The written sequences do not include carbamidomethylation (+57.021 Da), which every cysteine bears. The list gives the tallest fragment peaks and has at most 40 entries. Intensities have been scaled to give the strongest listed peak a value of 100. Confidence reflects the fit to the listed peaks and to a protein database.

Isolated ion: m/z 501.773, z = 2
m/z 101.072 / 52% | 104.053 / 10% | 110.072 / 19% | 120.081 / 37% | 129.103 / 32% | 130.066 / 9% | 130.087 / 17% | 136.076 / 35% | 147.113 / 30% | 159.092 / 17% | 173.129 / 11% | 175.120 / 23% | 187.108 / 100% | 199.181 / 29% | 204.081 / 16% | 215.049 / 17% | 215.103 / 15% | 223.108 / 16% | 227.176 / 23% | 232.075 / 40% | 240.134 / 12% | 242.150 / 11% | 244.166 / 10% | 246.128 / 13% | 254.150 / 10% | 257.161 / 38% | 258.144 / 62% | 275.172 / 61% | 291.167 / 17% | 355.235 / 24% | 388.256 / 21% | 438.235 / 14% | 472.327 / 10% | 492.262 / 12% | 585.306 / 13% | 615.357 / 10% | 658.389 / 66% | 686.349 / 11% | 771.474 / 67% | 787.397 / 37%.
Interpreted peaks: 175.120 = y1, 472.327 = y4, 658.389 = y6, 771.474 = y7, 232.075 = b2, 204.081 = a2
Sequence: ACLGELLAR
ID confidence: 0.98
Next best: none found
PTMs: only the fixed ones | Chemical formula: C42H75N13O13S | Theoretical neutral mass: 1001.5328 Da | Explained intensity: 21% | Cleavages seen: 4 of 8 | Precursor neutral mass: 1001.531 Da | Residues the ladder does not order: A1-C2, G4-E5, L6-A8
Another precursor seems to contribute: DVTTFFSGK [z=2] - 147.113 = y1, 215.103 = b2, 291.167 = y3, 438.235 = y4, 585.306 = y5, 686.349 = y6, 787.397 = y7

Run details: The peptides result from digestion with trypsin. The instrument in this experiment was Q Exactive; ions were fragmented by HCD.